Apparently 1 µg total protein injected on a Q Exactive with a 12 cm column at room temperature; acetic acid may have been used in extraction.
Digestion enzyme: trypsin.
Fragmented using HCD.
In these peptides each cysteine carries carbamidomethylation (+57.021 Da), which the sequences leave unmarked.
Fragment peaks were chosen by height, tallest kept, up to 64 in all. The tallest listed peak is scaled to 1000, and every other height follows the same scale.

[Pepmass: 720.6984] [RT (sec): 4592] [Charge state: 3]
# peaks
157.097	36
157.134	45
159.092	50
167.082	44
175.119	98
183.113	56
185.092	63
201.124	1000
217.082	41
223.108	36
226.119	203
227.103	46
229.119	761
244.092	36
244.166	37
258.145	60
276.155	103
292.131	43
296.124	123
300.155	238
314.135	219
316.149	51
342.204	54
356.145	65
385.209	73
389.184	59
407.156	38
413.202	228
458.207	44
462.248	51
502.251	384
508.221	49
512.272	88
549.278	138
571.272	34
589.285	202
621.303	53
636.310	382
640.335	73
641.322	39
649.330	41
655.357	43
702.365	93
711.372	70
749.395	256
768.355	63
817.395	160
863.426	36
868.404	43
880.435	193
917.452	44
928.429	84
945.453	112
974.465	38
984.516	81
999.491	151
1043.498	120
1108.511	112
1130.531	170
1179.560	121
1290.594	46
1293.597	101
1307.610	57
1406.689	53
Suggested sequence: DLLPSEVVQAYQDLSPEEK
Probability correct: 99%
Modifications: none; Chemical formula: C95H150N22O35; Calculated mass: 2159.0634 Da; Error: +4.6 ppm; Backbone bonds with an ion: 12 of 18; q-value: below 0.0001
Matched peaks: 276.155 is y2, 502.251 is y4, 589.285 is y5, 702.365 is y6, 817.395 is y7, 945.453 is y8, 1108.511 is y9, 1179.560 is y10, 1307.610 is y11, 1406.689 is y12, 229.119 is b2, 342.204 is b3, 258.145 is y2-H2O, 571.272 is y5-H2O, 928.429 is y8-NH3, 1290.594 is y11-NH3, 201.124 is a2, 157.097 is internal-PS-CO, 167.082 is internal-PS-H2O, 185.092 is internal-PS, 217.082 is internal-SE, 227.103 is internal-PE, 244.092 is internal-QD, 292.131 is internal-YQ, 296.124 is internal-PSE-H2O, 314.135 is internal-PSE, 316.149 is internal-SEV, 356.145 is internal-PEE, 407.156 is internal-YQD, 413.202 is internal-PSEV, 512.272 is internal-PSEVV, 640.335 is internal-PSEVVQ
Probable second peptide in the scan: DLAIDDPQYSYMISSWTR (3+, m/z 721.00): 175.119 is y1, 300.155 is b3, 462.248 is y3, 549.278 is y4, 636.310 is y5, 749.395 is y6, 868.404 is b8, 880.435 is y7, 1043.498 is y8, 1130.531 is y9, 1293.597 is y10